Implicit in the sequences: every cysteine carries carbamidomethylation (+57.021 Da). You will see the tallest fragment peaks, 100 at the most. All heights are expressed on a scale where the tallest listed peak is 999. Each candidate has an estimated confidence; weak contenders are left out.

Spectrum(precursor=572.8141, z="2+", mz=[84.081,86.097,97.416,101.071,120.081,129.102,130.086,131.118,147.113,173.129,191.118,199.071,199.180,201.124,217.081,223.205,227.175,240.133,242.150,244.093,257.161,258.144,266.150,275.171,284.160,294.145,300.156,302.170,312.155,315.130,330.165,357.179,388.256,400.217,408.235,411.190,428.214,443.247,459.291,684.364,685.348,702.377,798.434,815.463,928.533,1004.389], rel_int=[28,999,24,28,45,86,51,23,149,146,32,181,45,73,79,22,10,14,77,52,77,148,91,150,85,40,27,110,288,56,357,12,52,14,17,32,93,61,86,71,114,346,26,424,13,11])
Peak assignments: 147.113: y1, 275.171: y2, 388.256: y3, 459.291: y4, 702.377: y6, 815.463: y7, 408.235: y7(2+), 217.081: b2, 330.165: b3, 443.247: b4, 129.102: y1-H2O, 130.086: y1-NH3, 257.161: y2-H2O, 258.144: y2-NH3, 684.364: y6-H2O, 685.348: y6-NH3, 798.434: y7-NH3, 199.071: b2-H2O, 312.155: b3-H2O, 302.170: a3, 173.129: internal SL-CO, 199.180: internal LL-CO, 201.124: internal SL, 227.175: internal LL, 242.150: internal LQ, 244.093: internal QD, 300.156: internal DAI, 315.130: internal QDA, 357.179: internal LQD, 428.214: internal LQDA, 84.081: imm(K-NH3), 86.097: imm(L/I), 101.071: imm(Q)
Interpretation: (ac)-SSLLQDAIQK, 99%
Molecular formula: C49H85N13O18
Monoisotopic mass: 1143.6136 Da
Error: +0.1 ppm
Intensity explained: 91%
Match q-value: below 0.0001
Protein match: Ribose 5-phosphate isomerase A (rpiA, A0A060HME7)

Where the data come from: The biological material was derived from Nitrososphaera viennensis EN76. Experimental condition: strain: EN76; material: cells; treatment: copper limitation (TETA chelator); time: 13 days; extract: TRIzol protein extract. Protein digestion was performed with trypsin. The mass spectrometer used for acquisition was Q Exactive Plus. Fragment peaks have been charge-reduced to 1+ wherever their charge could be determined.